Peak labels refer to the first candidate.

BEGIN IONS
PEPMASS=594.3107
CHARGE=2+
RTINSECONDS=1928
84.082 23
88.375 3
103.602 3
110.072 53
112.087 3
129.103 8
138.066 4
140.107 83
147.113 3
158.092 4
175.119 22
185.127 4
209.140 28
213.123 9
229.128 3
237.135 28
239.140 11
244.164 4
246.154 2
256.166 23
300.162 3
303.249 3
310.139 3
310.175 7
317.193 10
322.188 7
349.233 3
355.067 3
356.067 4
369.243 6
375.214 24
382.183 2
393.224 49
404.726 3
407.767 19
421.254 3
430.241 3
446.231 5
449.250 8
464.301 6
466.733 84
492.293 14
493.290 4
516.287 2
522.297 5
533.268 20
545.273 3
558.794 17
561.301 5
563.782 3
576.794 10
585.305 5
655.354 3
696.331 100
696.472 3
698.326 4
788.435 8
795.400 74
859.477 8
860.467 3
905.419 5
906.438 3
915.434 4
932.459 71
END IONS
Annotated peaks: 175.119: y1+ | 246.154: y2+ | 317.193: y3+ | 533.268: y5+ | 696.331: y6+ | 795.400: y7+ | 932.459: y8+ | 466.733: y8++ | 558.794: y9++ | 256.166: b2+ | 393.224: b3+ | 492.293: b4+ | 655.354: b5+ | 158.092: y1-NH3+ | 229.128: y2-NH3+ | 915.434: y8-NH3+ | 239.140: b2-NH3+ | 375.214: b3-H2O+ | 464.301: a4+ | 585.305: precursor-H2O++ | 209.140: internal-HV-CO | 237.135: internal-HV | 322.188: internal-K[+56.0262]H | 421.254: internal-K[+56.0262]HV | 110.072: immonium H | 112.087: immonium R-NH3
Interpretation: AK[+56.0262]HVYSEAAR (fairly high, 90%)
Modifications: propionylation on K2 | Calculated mass: 1186.6095 Da | Precursor mass error: -2.2 ppm | Explained intensity: 71% | Backbone bonds with an ion: 8 of 9 | Organism: Homo sapiens | Observed mass: 1186.607 Da

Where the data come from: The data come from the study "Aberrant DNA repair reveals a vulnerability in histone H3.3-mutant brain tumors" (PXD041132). The material is from Homo sapiens. The sample: strain: U2OS; material: cells (histone gel bands from total extract). The peptides come from proteins digested with trypsin. Peptides were fragmented with HCD and the spectra were recorded on Q Exactive HF.